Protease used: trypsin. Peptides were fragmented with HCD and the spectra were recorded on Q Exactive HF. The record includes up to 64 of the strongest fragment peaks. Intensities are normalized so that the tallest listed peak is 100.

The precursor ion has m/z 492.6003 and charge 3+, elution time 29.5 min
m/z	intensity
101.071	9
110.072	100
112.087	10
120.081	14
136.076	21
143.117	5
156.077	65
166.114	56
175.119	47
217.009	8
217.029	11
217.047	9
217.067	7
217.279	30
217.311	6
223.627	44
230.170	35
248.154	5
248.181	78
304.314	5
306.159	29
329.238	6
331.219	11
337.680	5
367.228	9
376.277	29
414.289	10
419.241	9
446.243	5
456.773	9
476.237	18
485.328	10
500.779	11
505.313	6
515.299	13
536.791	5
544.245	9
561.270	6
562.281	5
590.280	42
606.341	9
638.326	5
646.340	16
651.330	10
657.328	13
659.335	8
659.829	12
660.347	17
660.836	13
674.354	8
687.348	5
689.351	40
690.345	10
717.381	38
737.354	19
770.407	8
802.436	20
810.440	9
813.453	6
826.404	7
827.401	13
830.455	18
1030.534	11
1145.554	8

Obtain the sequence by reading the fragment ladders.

Precursor: m/z 492.6003; charge: 3+; neutral mass: 1474.779 Da.

y ions in order from the C-terminus, measured from water plus a proton (19.018):
y1 175.119: +156.101 = R
y2 331.219: +156.100 = R
y3 446.243: +115.024 = D
y4 561.270: +115.027 = D
y5 674.354: +113.084 = L/I
Delta mass, final y ion to intact peptide (MH+): 801.43 = a gap of unknown composition

b series (read from the N-terminus; start 1.007, a proton):
b2 476.237: +475.230 = a gap consistent with D + M, after taking off the terminal +229.16
b3 590.280: +114.043 = N
b4 689.351: +99.071 = V
b5 802.436: +113.085 = L/I
b7 1030.534: +228.098 = a gap consistent with D + L/I, or E + V, or M + P, or N + N
b8 1145.554: +115.020 = D
Spacing between the final b ion and MH+ minus water: 312.22 = possibly R + R

So far the sequence reads {475.230}NVLLDDRR, with masses in place of the unread parts. L is written for L/I.

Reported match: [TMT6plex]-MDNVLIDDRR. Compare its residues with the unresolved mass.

[TMT6plex]-MD weighs 475.230, for the gap of 475.230.
Peptide mass: 1474.777 Da (calculated).

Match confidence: 0.99
Fragment annotation: immonium R-NH3 (112.087); y2^2+ (166.114); y1 (175.119); y3^2+ (223.627); intact tag (230.170); y2 (331.219); y5^2+ (337.680); y3 (446.243); b2 (476.237); y8^2+ (500.779); y4-NH3 (544.245); y4 (561.270); a3 (562.281); b3 (590.280); b9^2+ (651.330); y5-NH3 (657.328); y5 (674.354); b4 (689.351); y6-NH3 (770.407); b5 (802.436); b7 (1030.534); b8 (1145.554)